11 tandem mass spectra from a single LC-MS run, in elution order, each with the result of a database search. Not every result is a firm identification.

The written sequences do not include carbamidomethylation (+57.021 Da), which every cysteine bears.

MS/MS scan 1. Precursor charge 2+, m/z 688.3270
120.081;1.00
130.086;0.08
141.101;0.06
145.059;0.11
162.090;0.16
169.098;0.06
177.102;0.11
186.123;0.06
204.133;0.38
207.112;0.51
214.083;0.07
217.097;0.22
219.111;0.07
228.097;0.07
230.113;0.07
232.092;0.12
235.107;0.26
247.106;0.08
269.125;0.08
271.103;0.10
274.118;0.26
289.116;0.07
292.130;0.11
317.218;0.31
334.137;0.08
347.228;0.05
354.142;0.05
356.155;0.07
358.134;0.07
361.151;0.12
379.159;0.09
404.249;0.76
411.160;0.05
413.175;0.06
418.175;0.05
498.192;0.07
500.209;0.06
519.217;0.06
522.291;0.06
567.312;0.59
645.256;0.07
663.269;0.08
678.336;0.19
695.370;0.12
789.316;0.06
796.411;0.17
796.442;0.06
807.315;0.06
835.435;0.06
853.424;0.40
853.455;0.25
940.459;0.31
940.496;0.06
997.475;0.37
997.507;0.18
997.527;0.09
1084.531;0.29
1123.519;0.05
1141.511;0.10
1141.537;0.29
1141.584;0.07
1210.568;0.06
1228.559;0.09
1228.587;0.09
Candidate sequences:
- FSGSGSETDFTLK (prob. 0.99)
Intensity explained: 48%
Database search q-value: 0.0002
Residues whose order the peaks leave open: E7-K13
Ion assignments: {"120.081": "imm F", "130.086": "y1-NH3", "145.059": "SG internal", "207.112": "a2", "214.083": "SGS-H2O internal", "217.097": "b2-H2O", "232.092": "SGS internal", "235.107": "b2", "274.118": "b3-H2O", "292.130": "b3", "361.151": "b4-H2O", "379.159": "b4", "418.175": "b5-H2O", "835.435": "y7-H2O", "853.424": "y7", "940.459": "y8", "997.475": "y9", "1084.531": "y10", "1123.519": "y11-H2O", "1141.537": "y11", "1210.568": "y12-H2O", "1228.559": "y12"}

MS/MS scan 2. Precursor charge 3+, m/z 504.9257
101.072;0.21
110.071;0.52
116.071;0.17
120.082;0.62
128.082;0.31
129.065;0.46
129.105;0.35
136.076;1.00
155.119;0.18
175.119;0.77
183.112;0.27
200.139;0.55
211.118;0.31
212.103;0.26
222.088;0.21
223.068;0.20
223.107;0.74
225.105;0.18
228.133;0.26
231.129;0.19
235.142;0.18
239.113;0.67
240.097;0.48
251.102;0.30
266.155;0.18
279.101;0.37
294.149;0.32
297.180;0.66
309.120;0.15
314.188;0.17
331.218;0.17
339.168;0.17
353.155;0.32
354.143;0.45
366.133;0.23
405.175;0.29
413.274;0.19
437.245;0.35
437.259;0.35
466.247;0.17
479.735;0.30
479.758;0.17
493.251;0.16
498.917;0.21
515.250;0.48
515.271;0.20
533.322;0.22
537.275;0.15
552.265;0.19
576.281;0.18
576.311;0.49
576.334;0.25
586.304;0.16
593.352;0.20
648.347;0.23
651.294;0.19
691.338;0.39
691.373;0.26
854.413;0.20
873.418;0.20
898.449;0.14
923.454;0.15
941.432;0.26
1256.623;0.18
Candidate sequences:
- QQNLASYDYVRR (prob. 0.99)
Intensity explained: 39%
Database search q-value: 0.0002
Protein's organism: Mus musculus
Residues whose order the peaks leave open: N3-L4, S6-D8, Y9-V10
Ion assignments: {"101.072": "a1", "136.076": "imm Y", "175.119": "y1", "239.113": "b2-H2O", "240.097": "b2-NH3", "297.180": "y4++", "314.188": "y2-NH3", "331.218": "y2", "353.155": "b3-H2O", "354.143": "b3-NH3", "466.247": "b4-H2O", "479.735": "y7++", "498.917": "prec-H2O+++", "515.250": "y8++", "537.275": "b5-H2O", "576.334": "y4-NH3", "593.352": "y4", "691.338": "y5-NH3", "854.413": "y6-NH3", "941.432": "y7-NH3", "1256.623": "y10"}

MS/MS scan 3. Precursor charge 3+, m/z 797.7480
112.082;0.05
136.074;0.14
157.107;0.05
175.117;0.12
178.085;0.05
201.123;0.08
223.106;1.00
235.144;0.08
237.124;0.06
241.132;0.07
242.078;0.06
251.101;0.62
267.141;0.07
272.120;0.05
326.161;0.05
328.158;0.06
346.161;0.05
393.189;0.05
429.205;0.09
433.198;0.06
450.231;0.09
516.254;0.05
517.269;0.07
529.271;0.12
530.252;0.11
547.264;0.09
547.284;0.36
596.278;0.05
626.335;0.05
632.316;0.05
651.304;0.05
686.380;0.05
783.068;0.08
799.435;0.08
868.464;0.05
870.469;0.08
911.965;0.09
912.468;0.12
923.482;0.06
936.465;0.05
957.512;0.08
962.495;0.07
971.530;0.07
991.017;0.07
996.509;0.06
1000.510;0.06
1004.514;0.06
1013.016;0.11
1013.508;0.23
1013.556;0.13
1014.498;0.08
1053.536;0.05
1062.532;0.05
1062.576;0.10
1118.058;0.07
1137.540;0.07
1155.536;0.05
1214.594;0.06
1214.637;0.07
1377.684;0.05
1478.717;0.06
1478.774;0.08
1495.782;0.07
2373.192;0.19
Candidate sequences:
- SYVTTSTRTYSLGSALRPSTSR (prob. 0.60)
- none of these (prob. 0.40)
Ion assignments: {"136.074": "imm Y", "157.107": "y1-H2O", "175.117": "y1", "201.123": "VT internal", "223.106": "a2", "251.101": "b2", "433.198": "y4-NH3", "450.231": "y4", "529.271": "y5-H2O", "530.252": "y5-NH3", "547.284": "y5", "799.435": "y7-NH3", "868.464": "y16-NH3++", "870.469": "y8-NH3", "911.965": "y17-NH3++", "912.468": "y17-NH3++ M+1", "957.512": "y9-NH3", "962.495": "b18-H2O++", "1013.016": "y19-NH3++", "1013.556": "y10-H2O", "1062.576": "y20-NH3++", "1214.637": "y12-NH3", "1478.774": "y14-NH3", "1495.782": "y14"}

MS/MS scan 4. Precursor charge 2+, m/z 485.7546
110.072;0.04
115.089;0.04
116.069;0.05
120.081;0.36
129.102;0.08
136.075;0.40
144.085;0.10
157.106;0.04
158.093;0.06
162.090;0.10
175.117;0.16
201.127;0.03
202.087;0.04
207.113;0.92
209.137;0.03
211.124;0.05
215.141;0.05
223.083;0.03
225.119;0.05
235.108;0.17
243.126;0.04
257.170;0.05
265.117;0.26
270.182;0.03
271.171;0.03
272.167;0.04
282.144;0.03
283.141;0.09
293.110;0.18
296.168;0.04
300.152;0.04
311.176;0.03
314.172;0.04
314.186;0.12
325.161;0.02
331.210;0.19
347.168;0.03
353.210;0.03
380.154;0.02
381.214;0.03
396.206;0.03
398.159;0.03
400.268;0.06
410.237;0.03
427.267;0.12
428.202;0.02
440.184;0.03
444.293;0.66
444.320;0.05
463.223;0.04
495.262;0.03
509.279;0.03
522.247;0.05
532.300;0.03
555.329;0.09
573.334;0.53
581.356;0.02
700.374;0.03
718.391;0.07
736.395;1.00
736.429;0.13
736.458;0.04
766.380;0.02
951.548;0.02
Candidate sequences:
- SFYELGVR (prob. 0.99)
Intensity explained: 75%
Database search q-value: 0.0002
Protein's organism: Mus musculus
Residues whose order the peaks leave open: S1-F2, G6-V7
Ion assignments: {"120.081": "imm F", "136.075": "imm Y", "158.093": "y1-NH3", "175.117": "y1", "207.113": "a2", "235.108": "b2", "265.117": "YE-CO internal", "270.182": "LGV internal", "282.144": "ELG-H2O internal", "293.110": "YE internal", "300.152": "ELG internal", "314.186": "y3-NH3", "331.210": "y3", "380.154": "b3-H2O", "427.267": "y4-NH3", "440.184": "FYE internal", "444.293": "y4", "555.329": "y5-H2O", "573.334": "y5", "718.391": "y6-H2O", "736.395": "y6"}

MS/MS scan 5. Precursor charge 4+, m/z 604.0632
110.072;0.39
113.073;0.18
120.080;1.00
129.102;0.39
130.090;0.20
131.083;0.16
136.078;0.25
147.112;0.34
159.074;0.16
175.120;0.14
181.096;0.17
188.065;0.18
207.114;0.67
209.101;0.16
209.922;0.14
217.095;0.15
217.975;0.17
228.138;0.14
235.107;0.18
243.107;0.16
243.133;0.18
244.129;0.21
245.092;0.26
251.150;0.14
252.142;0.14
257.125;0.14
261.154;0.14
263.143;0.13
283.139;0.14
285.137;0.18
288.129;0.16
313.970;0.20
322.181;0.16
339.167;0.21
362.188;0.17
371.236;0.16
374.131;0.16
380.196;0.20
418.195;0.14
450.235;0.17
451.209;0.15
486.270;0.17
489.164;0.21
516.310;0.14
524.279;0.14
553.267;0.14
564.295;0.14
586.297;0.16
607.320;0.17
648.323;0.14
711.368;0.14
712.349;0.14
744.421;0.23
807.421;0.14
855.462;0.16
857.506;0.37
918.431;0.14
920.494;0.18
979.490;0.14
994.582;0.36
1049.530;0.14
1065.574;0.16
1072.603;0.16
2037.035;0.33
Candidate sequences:
- ASFAPM(+15.99)EDKLNQAHLEVQQLK (prob. 0.90)
Intensity explained: 31%
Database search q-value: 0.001
Protein's organism: Mus musculus
Residues whose order the peaks leave open: F3-A4, P5-H14, E16-V17, Q18-L20
Ion assignments: {"110.072": "imm H", "120.080": "imm F", "129.102": "y1-H2O", "131.083": "a2", "147.112": "y1", "159.074": "b2", "288.129": "b3-H2O", "489.164": "PM(+15.99)ED internal", "516.310": "y4", "586.297": "y20++++", "744.421": "y6", "857.506": "y7", "2037.035": "y17"}

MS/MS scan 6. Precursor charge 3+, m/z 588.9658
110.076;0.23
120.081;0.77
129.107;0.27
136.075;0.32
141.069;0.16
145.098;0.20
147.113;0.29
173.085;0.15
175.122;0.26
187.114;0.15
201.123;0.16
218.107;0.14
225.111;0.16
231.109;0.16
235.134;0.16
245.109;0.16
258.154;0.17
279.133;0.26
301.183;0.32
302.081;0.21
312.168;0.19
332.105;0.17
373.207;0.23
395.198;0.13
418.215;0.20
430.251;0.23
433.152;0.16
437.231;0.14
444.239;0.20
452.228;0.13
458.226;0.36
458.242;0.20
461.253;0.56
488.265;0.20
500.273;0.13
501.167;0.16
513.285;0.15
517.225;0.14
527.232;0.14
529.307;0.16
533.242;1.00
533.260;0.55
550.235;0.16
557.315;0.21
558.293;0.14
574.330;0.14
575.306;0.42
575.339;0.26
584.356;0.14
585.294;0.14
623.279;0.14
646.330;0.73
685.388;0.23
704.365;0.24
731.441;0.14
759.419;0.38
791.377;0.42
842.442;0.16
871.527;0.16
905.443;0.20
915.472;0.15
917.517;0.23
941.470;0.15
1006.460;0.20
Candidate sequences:
- RFNDLITNSESEIAR (prob. 0.99)
Intensity explained: 34%
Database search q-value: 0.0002
Protein's organism: Mus musculus
Residues whose order the peaks leave open: R1-N3, S11-A14
Ion assignments: {"120.081": "imm F", "175.122": "y1", "418.215": "b3", "433.152": "SESE internal", "533.242": "b4", "558.293": "y5-NH3", "575.306": "y5", "646.330": "b5", "704.365": "y6", "759.419": "b6", "791.377": "y7", "842.442": "b7-H2O", "905.443": "y8", "1006.460": "y9"}

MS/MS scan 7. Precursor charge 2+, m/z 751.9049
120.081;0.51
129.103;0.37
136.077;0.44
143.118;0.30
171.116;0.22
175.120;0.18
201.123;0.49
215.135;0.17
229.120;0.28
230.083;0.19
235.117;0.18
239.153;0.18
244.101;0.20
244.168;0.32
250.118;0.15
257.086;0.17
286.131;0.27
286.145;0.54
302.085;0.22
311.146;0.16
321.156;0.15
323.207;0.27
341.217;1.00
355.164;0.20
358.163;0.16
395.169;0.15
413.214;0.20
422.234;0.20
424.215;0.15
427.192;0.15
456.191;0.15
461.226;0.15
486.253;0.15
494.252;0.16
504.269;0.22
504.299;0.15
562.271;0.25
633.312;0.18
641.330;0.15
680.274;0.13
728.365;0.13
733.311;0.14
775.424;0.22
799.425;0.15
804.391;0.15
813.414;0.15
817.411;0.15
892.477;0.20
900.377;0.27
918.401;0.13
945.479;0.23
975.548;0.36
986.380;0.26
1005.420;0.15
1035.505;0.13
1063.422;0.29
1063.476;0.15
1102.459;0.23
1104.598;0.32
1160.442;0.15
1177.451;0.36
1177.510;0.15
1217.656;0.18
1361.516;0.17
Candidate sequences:
- GIDLESITVAYPPK (prob. 0.90)
Intensity explained: 29%
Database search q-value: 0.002
Protein's organism: Mus musculus
Residues whose order the peaks leave open: G1-D3, S6-I7, T8-Y11, P13-K14
Ion assignments: {"129.103": "y1-H2O", "136.077": "imm Y", "143.118": "a2", "244.168": "y2", "286.145": "b3", "323.207": "y3-H2O", "341.217": "y3", "775.424": "y7", "975.548": "y9", "1104.598": "y10", "1217.656": "y11"}

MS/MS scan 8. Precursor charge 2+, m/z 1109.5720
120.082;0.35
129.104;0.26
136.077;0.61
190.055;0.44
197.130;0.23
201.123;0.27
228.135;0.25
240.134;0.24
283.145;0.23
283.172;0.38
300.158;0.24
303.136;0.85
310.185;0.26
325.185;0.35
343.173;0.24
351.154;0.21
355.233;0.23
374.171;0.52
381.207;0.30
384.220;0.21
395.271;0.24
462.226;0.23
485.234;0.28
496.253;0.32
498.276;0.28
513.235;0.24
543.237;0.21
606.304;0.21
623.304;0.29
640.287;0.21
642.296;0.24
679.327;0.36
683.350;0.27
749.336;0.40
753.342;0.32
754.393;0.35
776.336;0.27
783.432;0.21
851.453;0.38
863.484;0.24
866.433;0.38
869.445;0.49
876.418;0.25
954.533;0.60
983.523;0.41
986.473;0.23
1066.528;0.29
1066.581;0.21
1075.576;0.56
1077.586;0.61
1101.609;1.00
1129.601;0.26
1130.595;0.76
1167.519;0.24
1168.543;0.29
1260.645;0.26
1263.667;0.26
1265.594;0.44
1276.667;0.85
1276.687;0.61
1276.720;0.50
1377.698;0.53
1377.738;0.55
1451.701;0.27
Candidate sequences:
- (+42.01)-M(+15.99)LAANPGKTPISLLQEYGTR (prob. 0.90)
Intensity explained: 20%
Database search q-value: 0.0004
Protein's organism: Mus musculus
Residues whose order the peaks leave open: A4-K8, P10-L13, Q15-E16, Y17-R20
Ion assignments: {"136.077": "imm Y", "190.055": "b1", "303.136": "b2", "374.171": "b3", "496.253": "y4", "753.342": "y6", "866.433": "y7", "1276.687": "y11", "1377.738": "y12"}

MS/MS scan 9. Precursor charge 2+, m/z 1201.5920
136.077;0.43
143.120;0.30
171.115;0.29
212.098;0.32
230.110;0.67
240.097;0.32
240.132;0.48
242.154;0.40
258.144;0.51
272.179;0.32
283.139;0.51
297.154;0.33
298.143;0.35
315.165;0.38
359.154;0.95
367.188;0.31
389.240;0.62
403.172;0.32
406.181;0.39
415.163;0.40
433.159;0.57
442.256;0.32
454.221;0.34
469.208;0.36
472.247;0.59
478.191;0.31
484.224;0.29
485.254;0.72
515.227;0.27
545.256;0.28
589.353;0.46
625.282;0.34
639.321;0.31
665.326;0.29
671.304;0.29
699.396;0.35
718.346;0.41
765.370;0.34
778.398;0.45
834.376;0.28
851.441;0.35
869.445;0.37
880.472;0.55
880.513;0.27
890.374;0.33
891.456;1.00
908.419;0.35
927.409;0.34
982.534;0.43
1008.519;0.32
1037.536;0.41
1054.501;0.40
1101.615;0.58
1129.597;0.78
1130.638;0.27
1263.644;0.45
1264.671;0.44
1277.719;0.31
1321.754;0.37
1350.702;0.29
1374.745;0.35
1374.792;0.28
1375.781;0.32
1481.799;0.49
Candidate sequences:
- TQELQASYCSLLQYQSILEK (prob. 0.90)
Intensity explained: 24%
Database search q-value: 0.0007
Protein's organism: Mus musculus
Residues whose order the peaks leave open: T1-Q2, Q5-C9, S10-L12, Y14-Q15, S16-I17, L18-K20
Ion assignments: {"136.077": "imm Y", "230.110": "b2", "258.144": "y2-H2O", "359.154": "b3", "389.240": "y3", "454.221": "b4-H2O", "472.247": "b4", "589.353": "y5", "699.396": "y6-H2O", "880.472": "y7", "1008.519": "y8", "1321.754": "y11"}

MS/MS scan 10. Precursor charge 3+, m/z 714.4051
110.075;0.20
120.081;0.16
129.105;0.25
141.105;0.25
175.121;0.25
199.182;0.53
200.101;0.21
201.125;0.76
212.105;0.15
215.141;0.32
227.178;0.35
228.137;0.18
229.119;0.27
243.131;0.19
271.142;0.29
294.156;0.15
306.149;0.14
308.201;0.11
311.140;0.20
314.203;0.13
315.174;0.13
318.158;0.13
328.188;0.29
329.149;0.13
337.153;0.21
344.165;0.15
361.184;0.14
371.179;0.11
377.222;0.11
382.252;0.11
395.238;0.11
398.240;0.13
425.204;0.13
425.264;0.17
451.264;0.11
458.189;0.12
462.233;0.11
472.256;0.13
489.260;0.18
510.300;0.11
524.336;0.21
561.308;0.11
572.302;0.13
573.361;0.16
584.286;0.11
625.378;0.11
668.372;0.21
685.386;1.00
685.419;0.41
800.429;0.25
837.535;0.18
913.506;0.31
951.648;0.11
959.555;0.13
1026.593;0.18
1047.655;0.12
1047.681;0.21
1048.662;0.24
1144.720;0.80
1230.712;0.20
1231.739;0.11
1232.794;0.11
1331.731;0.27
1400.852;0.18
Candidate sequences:
- LLLEAQAATGFLLDPVKGER (prob. 0.90)
Intensity explained: 30%
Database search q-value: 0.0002
Protein's organism: Mus musculus
Residues whose order the peaks leave open: L3-A8, T9-F11, P15-K17, G18-E19
Ion assignments: {"120.081": "imm F", "175.121": "y1", "199.182": "a2", "227.178": "b2", "271.142": "AQA internal", "361.184": "y3", "472.256": "y4-NH3", "668.372": "y6-NH3", "685.386": "y6", "800.429": "y7", "913.506": "y8", "1026.593": "y9", "1331.731": "y12"}

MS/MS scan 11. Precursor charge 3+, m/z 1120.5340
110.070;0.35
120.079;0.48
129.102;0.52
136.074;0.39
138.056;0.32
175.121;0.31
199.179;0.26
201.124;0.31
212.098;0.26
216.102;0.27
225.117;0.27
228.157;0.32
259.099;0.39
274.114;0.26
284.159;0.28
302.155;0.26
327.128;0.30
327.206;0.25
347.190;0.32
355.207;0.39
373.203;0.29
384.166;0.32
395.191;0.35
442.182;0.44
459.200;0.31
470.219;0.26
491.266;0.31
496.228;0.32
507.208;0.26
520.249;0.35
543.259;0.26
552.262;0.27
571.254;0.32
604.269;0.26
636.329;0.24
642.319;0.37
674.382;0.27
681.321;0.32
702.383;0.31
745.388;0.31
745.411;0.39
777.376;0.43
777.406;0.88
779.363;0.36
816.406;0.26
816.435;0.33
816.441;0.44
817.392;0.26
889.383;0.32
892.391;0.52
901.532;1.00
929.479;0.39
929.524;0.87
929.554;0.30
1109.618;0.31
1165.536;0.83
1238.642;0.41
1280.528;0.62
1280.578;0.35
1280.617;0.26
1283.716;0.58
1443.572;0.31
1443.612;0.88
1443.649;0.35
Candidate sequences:
- ARPPPPEALPTVGFEEEVYDCLDYYYLR (prob. 0.90)
Intensity explained: 37%
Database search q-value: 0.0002
Protein's organism: Mus musculus
Residues whose order the peaks leave open: A1-E7, P10-G13, F14-V18, C21-D23, Y24-L27
Ion assignments: {"120.079": "imm F", "136.074": "imm Y", "175.121": "y1", "373.203": "b7++", "395.191": "PPEA internal", "507.208": "EVYD internal", "745.388": "b7", "777.406": "y5", "816.435": "b8", "892.391": "y13-NH3++", "901.532": "a9", "929.524": "b9", "1109.618": "b11-H2O", "1165.536": "y8", "1280.578": "y9", "1283.716": "b13", "1443.612": "y10"}

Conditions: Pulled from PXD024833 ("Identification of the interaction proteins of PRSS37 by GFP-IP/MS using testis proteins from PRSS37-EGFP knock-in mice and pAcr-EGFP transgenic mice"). The sample material stems from Mus musculus. Testis lysates immunoprecipitated with anti-GFP mAb magnetic beads; SDS elution, TCA precipitation, reduction/alkylation, trypsin digestion; nanoLC C18 90 min gradient on TripleTOF 5600, IDA mode. Enzyme used for proteolysis: trypsin. The mass spectrometer was TripleTOF 5600.